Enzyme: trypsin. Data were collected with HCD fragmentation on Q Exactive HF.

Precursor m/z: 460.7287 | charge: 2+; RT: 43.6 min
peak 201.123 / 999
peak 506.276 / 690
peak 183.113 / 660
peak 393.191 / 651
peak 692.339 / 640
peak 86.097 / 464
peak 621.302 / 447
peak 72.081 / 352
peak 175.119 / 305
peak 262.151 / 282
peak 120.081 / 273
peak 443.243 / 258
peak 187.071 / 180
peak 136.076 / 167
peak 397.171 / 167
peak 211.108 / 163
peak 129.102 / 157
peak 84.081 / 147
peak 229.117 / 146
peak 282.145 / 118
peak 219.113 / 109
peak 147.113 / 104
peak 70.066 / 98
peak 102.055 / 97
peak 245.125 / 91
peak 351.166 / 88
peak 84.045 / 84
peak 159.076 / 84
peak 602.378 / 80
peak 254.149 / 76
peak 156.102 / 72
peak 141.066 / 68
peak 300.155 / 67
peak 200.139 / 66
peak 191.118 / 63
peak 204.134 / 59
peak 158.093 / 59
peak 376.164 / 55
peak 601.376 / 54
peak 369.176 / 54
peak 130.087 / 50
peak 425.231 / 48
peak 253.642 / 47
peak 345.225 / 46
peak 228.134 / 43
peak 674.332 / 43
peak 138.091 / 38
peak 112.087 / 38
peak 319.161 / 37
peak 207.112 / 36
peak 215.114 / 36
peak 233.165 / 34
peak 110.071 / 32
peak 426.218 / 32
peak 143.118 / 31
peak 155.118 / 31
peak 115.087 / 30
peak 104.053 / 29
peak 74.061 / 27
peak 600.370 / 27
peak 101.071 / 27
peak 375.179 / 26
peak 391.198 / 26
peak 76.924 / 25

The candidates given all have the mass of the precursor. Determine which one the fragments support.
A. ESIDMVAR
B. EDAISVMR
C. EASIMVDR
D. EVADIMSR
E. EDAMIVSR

It's D: EVADIMSR.

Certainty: high, 99%
Interpreted peaks: 72.081 V immonium, 84.045 E-H2O immonium, 86.097 L/I immonium, 102.055 a1, 104.053 M immonium, 112.087 R-NH3 immonium, 158.093 y1-NH3, 159.076 int. AD-CO, 175.119 y1, 187.071 int. AD, 201.123 a2, 211.108 b2-H2O, 229.117 b2, 245.125 y2-NH3, 253.642 y4^2, 262.151 y2, 282.145 b3-H2O, 300.155 b3, 375.179 y3-H2O, 376.164 y3-NH3, 393.191 y3, 397.171 b4-H2O, 506.276 y4, 621.302 y5, 674.332 y6-H2O, 692.339 y6